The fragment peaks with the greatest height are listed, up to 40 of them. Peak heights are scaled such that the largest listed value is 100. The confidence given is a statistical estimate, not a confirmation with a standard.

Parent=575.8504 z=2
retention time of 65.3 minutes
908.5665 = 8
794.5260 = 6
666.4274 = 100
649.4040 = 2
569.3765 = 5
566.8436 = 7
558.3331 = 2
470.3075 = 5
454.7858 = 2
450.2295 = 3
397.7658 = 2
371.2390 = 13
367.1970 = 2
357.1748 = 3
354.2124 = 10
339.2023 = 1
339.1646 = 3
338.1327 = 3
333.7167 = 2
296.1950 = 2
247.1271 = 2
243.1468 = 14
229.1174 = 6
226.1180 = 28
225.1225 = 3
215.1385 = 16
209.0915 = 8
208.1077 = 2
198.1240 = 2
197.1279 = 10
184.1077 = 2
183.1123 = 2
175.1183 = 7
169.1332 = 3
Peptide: ELNKPVVPVR
Confidence: 0.50
Next best: EINKPVVPVR (prob. 0.50)
I/L variants: identical fragment masses.
What each peak is for the first candidate: [(175.12, "y(1)"), (371.24, "y(3)"), (470.31, "y(4)"), (569.38, "y(5)"), (666.43, "y(6)"), (333.72, "y(6)^2"), (794.53, "y(7)"), (397.77, "y(7)^2"), (908.57, "y(8)"), (454.79, "y(8)^2"), (357.17, "b(3)"), (354.21, "y(3)-NH3"), (649.40, "y(6)-NH3"), (225.12, "b(2)-H2O"), (339.16, "b(3)-H2O"), (215.14, "a(2)"), (566.84, "precursor-H2O^2"), (169.13, "int PV-CO"), (197.13, "int PV"), (243.15, "int NK"), (296.20, "int PVV")]

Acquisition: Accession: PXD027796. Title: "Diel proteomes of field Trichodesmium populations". Conditions of this sample: organism: Trichodesmium; material: colonies of mixed morphology; setting: open ocean surface, subtropical Atlantic; extract: SDS protein extract, tryptic digest. Protein digestion was performed with trypsin. The instrument was Q Exactive HF.